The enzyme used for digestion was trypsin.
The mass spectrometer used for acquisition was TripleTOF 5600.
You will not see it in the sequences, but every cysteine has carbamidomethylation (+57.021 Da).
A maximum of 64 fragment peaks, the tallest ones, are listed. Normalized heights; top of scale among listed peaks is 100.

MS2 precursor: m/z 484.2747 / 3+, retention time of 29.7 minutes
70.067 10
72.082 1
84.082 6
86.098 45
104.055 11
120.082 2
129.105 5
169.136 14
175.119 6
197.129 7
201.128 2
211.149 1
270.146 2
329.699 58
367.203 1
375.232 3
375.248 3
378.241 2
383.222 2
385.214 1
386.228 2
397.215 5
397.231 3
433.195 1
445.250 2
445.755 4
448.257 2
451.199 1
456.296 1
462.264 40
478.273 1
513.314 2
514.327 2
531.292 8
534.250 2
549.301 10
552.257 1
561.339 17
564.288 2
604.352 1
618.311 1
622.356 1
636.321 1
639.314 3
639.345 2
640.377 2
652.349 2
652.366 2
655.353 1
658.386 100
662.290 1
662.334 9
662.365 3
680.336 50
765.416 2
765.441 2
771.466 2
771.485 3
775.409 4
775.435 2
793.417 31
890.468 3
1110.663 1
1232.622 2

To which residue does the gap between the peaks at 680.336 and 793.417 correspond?
The two peaks differ by 113.081; this matches leucine or isoleucine (L/I), residue mass 113.084.

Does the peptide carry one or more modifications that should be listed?
No reportable modification.

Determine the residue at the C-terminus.
Arginine (R).

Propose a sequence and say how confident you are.
KTAFTMLPVSTVR [confident, 99%]

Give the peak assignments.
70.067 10 immonium P
72.082 1 immonium V
84.082 6 none
86.098 45 immonium L/I
104.055 11 immonium M
120.082 2 immonium F
129.105 5 none
169.136 14 none
175.119 6 y1
197.129 7 internal PV
201.128 2 none
211.149 1 none
270.146 2 none
329.699 58 y6 2+
367.203 1 none
375.232 3 y3
375.248 3 none
378.241 2 none
383.222 2 none
385.214 1 none
386.228 2 none
397.215 5 b7 2+
397.231 3 none
433.195 1 none
445.250 2 none
445.755 4 none
448.257 2 b4
451.199 1 internal AFTM
456.296 1 none
462.264 40 y4
478.273 1 precursor-H2O 3+
513.314 2 none
514.327 2 none
531.292 8 b5-H2O
534.250 2 none
549.301 10 b5
552.257 1 none
561.339 17 y5
564.288 2 none
604.352 1 none
618.311 1 none
622.356 1 none
636.321 1 none
639.314 3 none
639.345 2 none
640.377 2 y6-H2O
652.349 2 a6
652.366 2 none
655.353 1 none
658.386 100 y6
662.290 1 none
662.334 9 b6-H2O
662.365 3 none
680.336 50 b6
765.416 2 none
765.441 2 none
771.466 2 y7
771.485 3 none
775.409 4 b7-H2O
775.435 2 none
793.417 31 b7
890.468 3 b8
1110.663 1 none
1232.622 2 none

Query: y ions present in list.
y1, y3, y4, y5, y6 and y7.

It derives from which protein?
Peptidase S8 and S53, subtilisin, kexin, sedolisin (SGL43_05262, A0ABM9H3L1), residues 1013 to 1025.

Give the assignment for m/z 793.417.
m/z 793.417 is due to b7, that is, the first 7 residues (KTAFTML), charge 1+.